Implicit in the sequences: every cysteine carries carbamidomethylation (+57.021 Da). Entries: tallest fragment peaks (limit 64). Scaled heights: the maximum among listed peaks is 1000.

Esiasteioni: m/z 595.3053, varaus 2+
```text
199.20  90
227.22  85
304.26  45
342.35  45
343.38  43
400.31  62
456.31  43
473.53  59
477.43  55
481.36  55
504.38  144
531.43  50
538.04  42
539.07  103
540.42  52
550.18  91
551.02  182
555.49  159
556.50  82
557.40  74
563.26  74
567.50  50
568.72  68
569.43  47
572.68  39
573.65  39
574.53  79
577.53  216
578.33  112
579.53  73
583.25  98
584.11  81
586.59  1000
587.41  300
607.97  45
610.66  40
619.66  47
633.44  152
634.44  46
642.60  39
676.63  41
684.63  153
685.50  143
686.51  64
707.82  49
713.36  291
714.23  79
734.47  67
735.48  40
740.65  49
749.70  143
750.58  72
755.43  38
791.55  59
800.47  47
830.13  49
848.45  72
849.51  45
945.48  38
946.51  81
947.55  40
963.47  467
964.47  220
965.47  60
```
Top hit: LLDNTESLER (99%)
PTMs: none
Formula: C49H84N14O20
Calculated mass: 1188.5986 Da
Matched intensity: 46%
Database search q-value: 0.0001
Order not shown by the fragments: S7-L8, E9-R10
Peaks accounted for: 199.20 is a2, 227.22 is b2, 304.26 is y2, 342.35 is b3, 400.31 is y3-NH3, 456.31 is b4, 504.38 is y4, 539.07 is y9 2+, 540.42 is b5-NH3, 557.40 is b5, 586.59 is precursor-H2O 2+, 633.44 is y5, 634.44 is y5 M+1, 734.47 is y6, 735.48 is y6 M+1, 755.43 is b7-H2O, 848.45 is y7, 849.51 is y7 M+1, 945.48 is y8-H2O, 946.51 is y8-NH3, 947.55 is y8-NH3 M+1, 963.47 is y8, 964.47 is y8 M+1

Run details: Sample origin: Magallana gigas. Recorded for this sample: material: gill mitochondria; extract: phosphoprotein-enriched mitochondrial proteins. enzyme=trypsin. Low-resolution MS/MS; allow 0.5 m/z on fragment masses.